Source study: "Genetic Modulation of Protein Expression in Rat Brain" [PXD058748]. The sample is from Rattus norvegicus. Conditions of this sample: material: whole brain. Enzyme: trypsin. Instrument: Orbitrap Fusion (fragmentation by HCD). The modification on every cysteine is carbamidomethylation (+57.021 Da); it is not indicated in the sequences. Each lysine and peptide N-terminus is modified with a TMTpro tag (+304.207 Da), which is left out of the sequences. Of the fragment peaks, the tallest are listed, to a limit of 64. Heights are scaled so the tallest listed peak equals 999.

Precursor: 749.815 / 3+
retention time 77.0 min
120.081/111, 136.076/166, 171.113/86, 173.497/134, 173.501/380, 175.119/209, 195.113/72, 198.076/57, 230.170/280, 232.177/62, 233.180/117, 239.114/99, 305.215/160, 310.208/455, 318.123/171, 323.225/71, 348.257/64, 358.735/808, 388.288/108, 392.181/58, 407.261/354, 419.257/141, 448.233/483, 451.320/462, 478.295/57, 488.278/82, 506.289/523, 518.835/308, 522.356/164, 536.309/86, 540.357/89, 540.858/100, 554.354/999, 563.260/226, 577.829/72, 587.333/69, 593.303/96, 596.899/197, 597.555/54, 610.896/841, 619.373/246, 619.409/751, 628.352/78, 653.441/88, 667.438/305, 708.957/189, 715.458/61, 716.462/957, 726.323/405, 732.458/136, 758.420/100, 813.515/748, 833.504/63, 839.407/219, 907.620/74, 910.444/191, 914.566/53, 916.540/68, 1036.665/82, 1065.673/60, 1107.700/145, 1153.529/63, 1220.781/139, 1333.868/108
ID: GKLEAIITPPPAK
How sure: 0.99
PTMs: only the fixed ones; Explained intensity: 57%; Bond coverage: 10 of 12; Source protein: Core histone macro-H2A.1 (Macroh2a1, Q02874); Location: 122-134; Organism: Rattus norvegicus; Measured neutral mass: 2246.423 Da
Peak annotations: 451.320 [y1], 522.356 [y2], 619.409 [y3], 310.208 [y3(2+)], 716.462 [y4], 358.735 [y4(2+)], 813.515 [y5], 407.261 [y5(2+)], 914.566 [y6], 907.620 [b3], 1036.665 [b4], 518.835 [b4(2+)], 1107.700 [b5], 554.354 [b5(2+)], 1220.781 [b6], 610.896 [b6(2+)], 1333.868 [b7], 667.438 [b7(2+)], 708.957 [b8-18(2+)], 195.113 [internal PP], 305.215 [cleaved tag]